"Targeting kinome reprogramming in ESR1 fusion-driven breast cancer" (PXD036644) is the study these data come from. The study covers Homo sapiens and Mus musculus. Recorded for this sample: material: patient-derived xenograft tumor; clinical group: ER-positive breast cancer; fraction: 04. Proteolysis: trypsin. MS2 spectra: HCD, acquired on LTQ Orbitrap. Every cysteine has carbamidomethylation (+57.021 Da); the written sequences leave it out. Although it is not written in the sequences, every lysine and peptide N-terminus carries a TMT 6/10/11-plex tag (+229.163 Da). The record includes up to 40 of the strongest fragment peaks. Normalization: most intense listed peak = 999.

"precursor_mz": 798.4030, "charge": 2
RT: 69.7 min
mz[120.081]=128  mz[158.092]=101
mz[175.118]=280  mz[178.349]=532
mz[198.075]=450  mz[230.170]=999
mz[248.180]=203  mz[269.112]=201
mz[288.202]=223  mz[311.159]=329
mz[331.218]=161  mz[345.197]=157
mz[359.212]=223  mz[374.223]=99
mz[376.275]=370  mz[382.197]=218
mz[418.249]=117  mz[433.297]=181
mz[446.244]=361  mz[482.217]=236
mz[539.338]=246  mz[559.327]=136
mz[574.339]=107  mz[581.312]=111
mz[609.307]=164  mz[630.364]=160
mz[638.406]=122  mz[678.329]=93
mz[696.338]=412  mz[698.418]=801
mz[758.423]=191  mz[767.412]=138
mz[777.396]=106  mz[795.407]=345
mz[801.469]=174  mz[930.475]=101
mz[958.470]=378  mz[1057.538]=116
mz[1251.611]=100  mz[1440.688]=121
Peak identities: 175.118 [y1 +R], 482.217 [y3 +CF], 1251.611 [y10], 345.197 [b1 +D], 446.244 [b2 +T], 559.327 [b3 +L], 630.364 [b4 +A], 758.423 [b5 +Q], 158.092 [y1-NH3], 418.249 [a2], 120.081 [imm. F], 230.170 [cleaved tag]
Possible identities:
1) DTLAQLQDCFR | 0.99
Modifications: only the fixed ones
Formula: C65[13C]4H111N18[15N]O22S
Mass error: -3.9 ppm
Matched intensity: 31%
Cleavages seen: 7 of 10
Protein match: Perilipin-4 (PLIN4, Q96Q06)
Protein positions: 1223-1233
Organism: Homo sapiens
Probably co-isolated: ESYSVYVYK/2 at m/z 798.44, with 376.275 [y1], 539.338 [y2], 609.307 [b3], 638.406 [y3], 696.338 [b4], 795.407 [b5], 801.469 [y4], 958.470 [b6], 1057.538 [b7]